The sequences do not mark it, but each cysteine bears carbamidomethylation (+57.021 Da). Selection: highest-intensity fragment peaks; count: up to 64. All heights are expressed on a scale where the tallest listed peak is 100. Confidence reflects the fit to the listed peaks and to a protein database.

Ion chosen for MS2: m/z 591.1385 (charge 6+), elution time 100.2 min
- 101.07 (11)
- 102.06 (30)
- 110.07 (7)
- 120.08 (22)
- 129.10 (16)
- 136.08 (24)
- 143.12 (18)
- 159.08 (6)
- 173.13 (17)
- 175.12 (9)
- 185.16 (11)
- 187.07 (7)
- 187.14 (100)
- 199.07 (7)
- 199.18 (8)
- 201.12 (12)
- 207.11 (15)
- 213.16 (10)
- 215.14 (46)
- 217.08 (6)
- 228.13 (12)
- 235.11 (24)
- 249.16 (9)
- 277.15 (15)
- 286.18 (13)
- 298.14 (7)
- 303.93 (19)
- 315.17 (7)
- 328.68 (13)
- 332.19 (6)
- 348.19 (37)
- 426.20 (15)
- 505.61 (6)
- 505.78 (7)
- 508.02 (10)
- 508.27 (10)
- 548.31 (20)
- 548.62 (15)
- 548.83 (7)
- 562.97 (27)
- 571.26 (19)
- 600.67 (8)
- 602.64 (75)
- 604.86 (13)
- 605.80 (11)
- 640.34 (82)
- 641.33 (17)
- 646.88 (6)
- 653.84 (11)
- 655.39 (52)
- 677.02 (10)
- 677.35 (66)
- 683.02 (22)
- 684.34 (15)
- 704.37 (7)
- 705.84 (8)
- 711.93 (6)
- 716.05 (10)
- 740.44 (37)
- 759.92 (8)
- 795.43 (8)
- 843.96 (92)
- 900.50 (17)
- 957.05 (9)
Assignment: FAHTNIESLVKEYDDNGEGITIFRPLHLANK
Confidence in the match: tentative
Not ruled out: none
Fragment assignments: 102.06 [Imm-E] | 110.07 [Imm-H] | 120.08 [Imm-F] | 129.10 [y1-H2O] | 136.08 [Imm-Y] | 315.17 [y3-NH3] | 332.19 [y3] | 571.26 [b5] | 604.86 [y10++] | 646.88 [y11-NH3++] | 655.39 [y11++] | 684.34 [b6] | 711.93 [y12++] | 740.44 [y13++]

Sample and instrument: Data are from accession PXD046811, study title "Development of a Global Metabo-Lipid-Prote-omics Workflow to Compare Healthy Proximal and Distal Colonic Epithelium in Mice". The sample is from Mus musculus. Sample conditions: genotype: wild type; health: healthy. Digested with trypsin. Precursors were fragmented using HCD; instrument: Q Exactive HF-X.